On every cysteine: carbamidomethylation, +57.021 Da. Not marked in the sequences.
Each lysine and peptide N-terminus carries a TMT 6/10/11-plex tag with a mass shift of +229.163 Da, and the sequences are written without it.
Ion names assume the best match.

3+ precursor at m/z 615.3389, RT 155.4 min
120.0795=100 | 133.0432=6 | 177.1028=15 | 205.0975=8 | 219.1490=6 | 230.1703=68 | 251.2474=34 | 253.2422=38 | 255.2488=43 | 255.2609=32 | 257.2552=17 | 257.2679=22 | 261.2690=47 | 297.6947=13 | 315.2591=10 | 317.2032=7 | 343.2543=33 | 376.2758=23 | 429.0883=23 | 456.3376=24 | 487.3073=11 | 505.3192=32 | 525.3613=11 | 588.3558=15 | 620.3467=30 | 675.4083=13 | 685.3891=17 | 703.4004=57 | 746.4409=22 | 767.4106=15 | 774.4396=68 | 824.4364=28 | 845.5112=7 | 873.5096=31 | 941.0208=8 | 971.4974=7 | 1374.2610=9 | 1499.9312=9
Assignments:
* 376.28 = y1 +K
* 505.32 = y2 +E
* 620.35 = y3 +D
* 767.41 = y4 +F
* 824.44 = y5 +G
* 971.50 = y6 +F
* 343.25 = b1 +I
* 456.34 = b2 +I
* 703.40 = b4 +CS
* 774.44 = b5 +A
* 873.51 = b6 +V
* 487.31 = y2-H2O
* 685.39 = b4-H2O
* 315.26 = a1
* 675.41 = a4
* 746.44 = a5
* 845.51 = a6
* 177.10 = internal-FG-CO
* 205.10 = internal-FG
* 120.08 = immonium F
* 133.04 = immonium C(cam)
* 230.17 = intact tag
Possible identities: {"IICSAVFGFDEK": 0.99}
Bonds covered: 10 of 11 | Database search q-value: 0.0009 | Organism: Cyprinodon variegatus | Measured neutral mass: 1842.995 Da | Order not fixed by the main ion series: C3-S4

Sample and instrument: The sample under study is from Cyprinodon variegatus. Sample details: run type: fraction series; material: liver; sex: male; TMT mix: 5 ethinyl estradiol 100 ng/L pools and 5 solvent control (DMSO) pools; time: 7 days exposure. Protease for the digest: trypsin. Spectra were acquired on LTQ Orbitrap Elite.